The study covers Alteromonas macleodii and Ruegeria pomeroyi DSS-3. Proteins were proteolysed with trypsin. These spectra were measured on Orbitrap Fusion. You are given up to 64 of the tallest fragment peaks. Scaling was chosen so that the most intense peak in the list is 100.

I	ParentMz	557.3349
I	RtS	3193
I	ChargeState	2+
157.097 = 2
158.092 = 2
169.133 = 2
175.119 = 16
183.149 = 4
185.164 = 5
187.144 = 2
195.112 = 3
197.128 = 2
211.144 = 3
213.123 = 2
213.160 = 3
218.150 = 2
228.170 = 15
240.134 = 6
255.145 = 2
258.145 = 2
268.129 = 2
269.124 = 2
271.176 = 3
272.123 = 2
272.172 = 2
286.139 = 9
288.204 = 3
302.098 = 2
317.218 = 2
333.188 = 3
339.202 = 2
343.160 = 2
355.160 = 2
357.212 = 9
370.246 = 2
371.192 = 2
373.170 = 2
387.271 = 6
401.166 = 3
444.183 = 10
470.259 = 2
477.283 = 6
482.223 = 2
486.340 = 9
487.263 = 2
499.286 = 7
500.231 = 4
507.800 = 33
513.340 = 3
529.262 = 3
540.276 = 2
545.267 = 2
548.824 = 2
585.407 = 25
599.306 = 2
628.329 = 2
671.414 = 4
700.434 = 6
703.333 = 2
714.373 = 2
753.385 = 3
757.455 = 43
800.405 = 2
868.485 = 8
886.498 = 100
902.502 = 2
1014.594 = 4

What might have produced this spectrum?
VKEGDVVVIR, probability 99%

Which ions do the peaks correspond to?
158.092 [y1-NH3]; 175.119 [y1]; 185.164 [internal VI-CO]; 211.144 [b2-NH3]; 213.160 [internal VI]; 228.170 [b2]; 240.134 [internal KE-H2O]; 258.145 [internal KE]; 271.176 [y2-NH3]; 272.123 [internal GDV]; 288.204 [y2]; 302.098 [internal EGD]; 339.202 [b3-H2O]; 357.212 [b3]; 370.246 [y3-NH3]; 371.192 [internal GDVV]; 387.271 [y3]; 401.166 [internal EGDV]; 486.340 [y4]; 499.286 [y9-NH3++]; 507.800 [y9++]; 529.262 [b5]; 548.824 [p-NH3++]; 585.407 [y5]; 628.329 [b6]; 700.434 [y6]; 757.455 [y7]; 868.485 [y8-H2O]; 886.498 [y8]; 1014.594 [y9]